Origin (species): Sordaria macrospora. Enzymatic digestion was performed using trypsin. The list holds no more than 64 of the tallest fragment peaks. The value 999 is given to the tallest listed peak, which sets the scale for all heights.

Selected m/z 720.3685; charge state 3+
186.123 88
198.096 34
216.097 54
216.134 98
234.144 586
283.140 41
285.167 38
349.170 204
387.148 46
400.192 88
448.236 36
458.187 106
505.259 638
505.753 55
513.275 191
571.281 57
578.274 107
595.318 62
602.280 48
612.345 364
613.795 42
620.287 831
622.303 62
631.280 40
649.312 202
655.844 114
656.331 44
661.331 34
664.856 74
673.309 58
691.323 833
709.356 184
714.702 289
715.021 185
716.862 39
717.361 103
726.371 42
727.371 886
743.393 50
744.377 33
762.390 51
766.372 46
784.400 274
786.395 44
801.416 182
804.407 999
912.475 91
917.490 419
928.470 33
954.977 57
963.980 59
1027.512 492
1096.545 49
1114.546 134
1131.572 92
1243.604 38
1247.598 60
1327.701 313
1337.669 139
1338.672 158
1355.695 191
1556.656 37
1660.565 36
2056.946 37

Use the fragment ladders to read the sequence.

The uncharged mass of the precursor at m/z 720.3685 (3+) is 2158.084 Da.

y series, read from the C-terminus, beginning at water plus a proton (19.018):
y2 234.144: +215.126 = a gap (could be K + S, in either order)
y3 349.170: +115.026 = D
y4 448.236: +99.066 = V
y5 505.259: +57.023 = G
y6 620.287: +115.028 = a mass that would fit D
y7 691.323: +71.036 = A
y8 804.407: +113.084 = L/I
y9 917.490: +113.083 = L/I
y? 1247.598: +330.108 = a gap that this step does not resolve
Delta (MH+ - last y): 911.49 = a gap that this step does not resolve

The b ions, taken from the N-terminus, build up from a proton (1.007):
b2 285.167: +284.160 = a gap (could be Q + R, in either order)
b3 400.192: +115.025 = D
b4 513.275: +113.083 = L/I
b5 612.345: +99.070 = V
b6 727.371: +115.026 = D
b? 1027.512: +300.141 = a gap (could be H + Y, or N + W, in either order)
b? 1114.546: +87.034 = S
b? 1355.695: +241.149 = a gap (could be L/I + Q, in either order)

Across the two ladders, b 727.371 to the complement of y 1247.598: 185.13 = a gap (could be G + K, in either order)
Across the two ladders, b 1027.512 to the complement of y 1247.598: 115.01 = D
Across the two ladders, b 1114.546 to the complement of y 917.490: 128.06 = Q

The steps fix <gap 284.160>DLVD<gap 185.13>DSQLLA<gap 115.028>GVD<gap 215.126>, where a mass stands for residues that they leave open. Each L may be isoleucine.

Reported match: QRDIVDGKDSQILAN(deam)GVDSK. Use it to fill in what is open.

Gap 284.160 -> QR (284.160)
Gap 185.13 -> GK (185.116)
Gap 115.028 -> N(deam) (115.027)
Gap 215.126 -> SK (215.127)
Peptide mass: 2158.087 Da (calculated).

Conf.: near certain, 99%
Interpreted peaks:
ion	m/z
int GK	186.123
int SQ	216.097
y_2-H2O	216.134
y_2	234.144
b_2	285.167
y_3	349.170
int N(deam)GVD	387.148
b_3	400.192
y_4	448.236
y_5	505.259
b_4	513.275
b_5-NH3	595.318
y_6-H2O	602.280
b_5	612.345
y_6	620.287
y_7-H2O	673.309
y_7	691.323
b_6-H2O	709.356
y_14++	716.862
b_13-NH3++	726.371
b_6	727.371
y_8-H2O	786.395
y_8	804.407
y_9	917.490
b_9	1027.512
b_10	1114.546
y_12	1247.598
b_12-H2O	1337.669
b_12-NH3	1338.672
b_12	1355.695